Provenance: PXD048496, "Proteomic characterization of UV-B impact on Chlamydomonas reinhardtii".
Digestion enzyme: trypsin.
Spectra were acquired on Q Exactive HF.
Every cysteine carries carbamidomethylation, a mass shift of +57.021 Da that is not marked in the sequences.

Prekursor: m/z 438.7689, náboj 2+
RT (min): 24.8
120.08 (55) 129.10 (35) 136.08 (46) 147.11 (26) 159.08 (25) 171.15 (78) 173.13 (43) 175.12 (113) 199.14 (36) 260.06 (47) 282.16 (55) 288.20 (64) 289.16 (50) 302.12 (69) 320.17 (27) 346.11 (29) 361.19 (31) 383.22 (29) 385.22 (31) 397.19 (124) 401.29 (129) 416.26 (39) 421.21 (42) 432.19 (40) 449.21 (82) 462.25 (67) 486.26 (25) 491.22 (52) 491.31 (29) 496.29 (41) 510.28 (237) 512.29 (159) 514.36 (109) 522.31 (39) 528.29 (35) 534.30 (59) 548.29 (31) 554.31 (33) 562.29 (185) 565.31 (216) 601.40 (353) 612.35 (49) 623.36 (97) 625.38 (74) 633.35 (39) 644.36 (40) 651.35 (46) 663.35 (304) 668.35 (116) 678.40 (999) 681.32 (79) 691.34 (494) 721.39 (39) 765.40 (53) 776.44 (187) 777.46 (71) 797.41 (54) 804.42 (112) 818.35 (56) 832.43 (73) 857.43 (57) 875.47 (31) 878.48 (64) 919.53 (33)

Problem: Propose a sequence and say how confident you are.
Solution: VVLYNIR 98%

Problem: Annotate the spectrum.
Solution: y1 175.12 | y2 288.20 | y4 565.31 | y5 678.40 | y6 777.46 | b2 199.14 | y3-NH3 385.22 | y4-NH3 548.29 | a2 171.15 | imm. Y 136.08

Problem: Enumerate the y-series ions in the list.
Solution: y1, y2, y4, y5 and y6.

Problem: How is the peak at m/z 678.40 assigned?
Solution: That peak, m/z 678.40, is y5: the last 5 residues (LYNIR), charge 1+.